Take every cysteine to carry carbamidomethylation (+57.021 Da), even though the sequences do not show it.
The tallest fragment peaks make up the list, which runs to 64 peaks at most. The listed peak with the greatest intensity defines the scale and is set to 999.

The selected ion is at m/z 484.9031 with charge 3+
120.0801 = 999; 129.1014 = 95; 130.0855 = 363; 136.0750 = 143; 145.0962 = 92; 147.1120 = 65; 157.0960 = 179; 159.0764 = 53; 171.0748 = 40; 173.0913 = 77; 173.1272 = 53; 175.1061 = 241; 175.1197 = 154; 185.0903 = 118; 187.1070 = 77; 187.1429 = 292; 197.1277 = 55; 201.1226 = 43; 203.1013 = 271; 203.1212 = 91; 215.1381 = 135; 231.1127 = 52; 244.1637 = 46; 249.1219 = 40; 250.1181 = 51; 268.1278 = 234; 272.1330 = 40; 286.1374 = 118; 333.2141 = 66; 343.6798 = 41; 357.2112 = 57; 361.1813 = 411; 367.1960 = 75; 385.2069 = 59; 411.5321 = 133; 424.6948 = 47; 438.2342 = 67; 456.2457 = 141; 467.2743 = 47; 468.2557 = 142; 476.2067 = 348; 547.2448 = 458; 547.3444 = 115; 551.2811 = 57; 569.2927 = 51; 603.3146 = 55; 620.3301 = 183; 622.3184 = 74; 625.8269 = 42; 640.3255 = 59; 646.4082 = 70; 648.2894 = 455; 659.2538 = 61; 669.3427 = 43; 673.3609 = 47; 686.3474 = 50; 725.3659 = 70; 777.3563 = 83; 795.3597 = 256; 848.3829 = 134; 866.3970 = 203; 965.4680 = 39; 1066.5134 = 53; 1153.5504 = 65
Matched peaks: [(120.08, "immonium F"), (145.10, "int TA-CO"), (173.09, "int TA"), (173.13, "int TV-CO"), (175.11, "a2"), (175.12, "y1"), (185.09, "b2-H2O"), (201.12, "int TV"), (203.10, "b2"), (231.11, "int FT-H2O"), (249.12, "int FT"), (268.13, "int TPS-H2O"), (286.14, "int TPS"), (361.18, "y3"), (385.21, "int PSTV"), (424.69, "y8-H2O++"), (456.25, "int PSTVA"), (476.21, "y4"), (547.24, "y5"), (569.29, "b6-H2O"), (603.31, "int PSTVAF"), (640.33, "b7-H2O"), (648.29, "y6"), (777.36, "y7-H2O"), (795.36, "y7"), (848.38, "y8-H2O"), (866.40, "y8"), (965.47, "y9"), (1066.51, "y10"), (1153.55, "y11")]
Possible identities:
1. TTPSTVAFTADGER 0.99
Mods: none
Molecular formula: C61H97N17O24
Precursor mass error: -1.2 ppm
Backbone bonds with an ion: 11 of 13
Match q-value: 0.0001
Measured neutral mass: 1451.687 Da
Order not shown by the fragments: G12-E13

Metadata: The sample under study is from Caenorhabditis elegans. Digestion was done with trypsin. Spectra were recorded on Orbitrap Exploris 480 using HCD fragmentation.